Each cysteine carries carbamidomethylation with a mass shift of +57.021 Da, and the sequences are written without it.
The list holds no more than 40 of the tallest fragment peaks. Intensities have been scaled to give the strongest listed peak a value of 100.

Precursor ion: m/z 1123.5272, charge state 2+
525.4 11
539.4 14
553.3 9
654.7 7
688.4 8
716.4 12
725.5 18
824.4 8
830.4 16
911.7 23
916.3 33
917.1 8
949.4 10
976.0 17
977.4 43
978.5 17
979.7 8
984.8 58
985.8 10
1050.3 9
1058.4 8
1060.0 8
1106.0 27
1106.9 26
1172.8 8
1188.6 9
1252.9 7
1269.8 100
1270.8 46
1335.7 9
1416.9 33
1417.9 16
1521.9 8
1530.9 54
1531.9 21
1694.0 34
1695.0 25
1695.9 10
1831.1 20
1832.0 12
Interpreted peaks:
y5: 539.4
y7: 725.5
y8: 824.4
y9: 911.7
y10: 1058.4
y11: 1172.8
y12: 1269.8
y13: 1416.9
y14: 1530.9
y15: 1694.0
y16: 1831.1
y16(2+): 916.3
y17(2+): 984.8
y18(2+): 1050.3
b4: 553.3
b5: 716.4
b6: 830.4
b7: 977.4
b9: 1188.6
b10: 1335.7
b12: 1521.9
y12-NH3: 1252.9
a4: 525.4
a5: 688.4
a7: 949.4
b7 M+1: 978.5
y12 M+1: 1270.8
y13 M+1: 1417.9
y14 M+1: 1531.9
y15 M+1: 1695.0
y16 M+1: 1832.0
Best candidate: FMHHYNFPNFSVGETGPVR[+10.0083]
Estimated confidence: high, 99%
Elemental formula: C97[13C]6H142N24[15N]4O27S
Theoretical neutral mass: 2245.0403 Da
Precursor error: -0.2 ppm
Intensity explained: 85%
Bonds covered: 13 of 18
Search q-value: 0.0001

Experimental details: The sample was sourced from Staphylococcus aureus subsp. aureus str. Newman. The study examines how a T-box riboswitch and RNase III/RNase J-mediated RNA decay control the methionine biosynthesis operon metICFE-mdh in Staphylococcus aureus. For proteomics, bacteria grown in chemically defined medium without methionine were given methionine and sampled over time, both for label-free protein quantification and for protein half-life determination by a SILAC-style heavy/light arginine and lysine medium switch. Proteins were cut into peptides with trypsin. Fragments were measured at unit resolution, so match them within 0.5 m/z.